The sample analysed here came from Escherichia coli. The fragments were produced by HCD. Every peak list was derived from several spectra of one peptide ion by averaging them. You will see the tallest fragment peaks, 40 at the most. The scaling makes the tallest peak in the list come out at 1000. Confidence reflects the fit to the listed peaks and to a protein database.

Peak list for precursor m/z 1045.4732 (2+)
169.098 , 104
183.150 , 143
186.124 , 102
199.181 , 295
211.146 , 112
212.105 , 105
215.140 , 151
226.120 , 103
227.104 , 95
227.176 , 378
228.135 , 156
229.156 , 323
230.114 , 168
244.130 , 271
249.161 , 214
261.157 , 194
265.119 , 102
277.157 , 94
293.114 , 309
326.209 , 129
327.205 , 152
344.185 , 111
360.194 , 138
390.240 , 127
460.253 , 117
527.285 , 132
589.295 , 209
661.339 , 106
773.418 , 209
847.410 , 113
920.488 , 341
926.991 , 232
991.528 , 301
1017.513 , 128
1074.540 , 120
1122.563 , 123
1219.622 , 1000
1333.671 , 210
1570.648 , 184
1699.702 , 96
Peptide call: LLYEC[Cysteinyl]NPM[Oxidation]AFLAEQAGGK
ID confidence: fair
Also possible: LLYEC[Cysteinyl]NP[Oxidation]MAFLAEQAGGK (speculative)
Protein match: Fructose-1,6-bisphosphatase class 1 (fbp, P0A993)
Residues: 272-289
Organism: Escherichia coli
Annotation, taking the likeliest candidate: y2-H2O+ at 186.12 | a2+ at 199.18 | b2+ at 227.18 | y3-NH3+ at 244.13 | y3+ at 261.16 | b3+ at 390.24 | y5+ at 460.25 | y6+ at 589.30 | y8+ at 773.42 | y9+ at 920.49 | y10+ at 991.53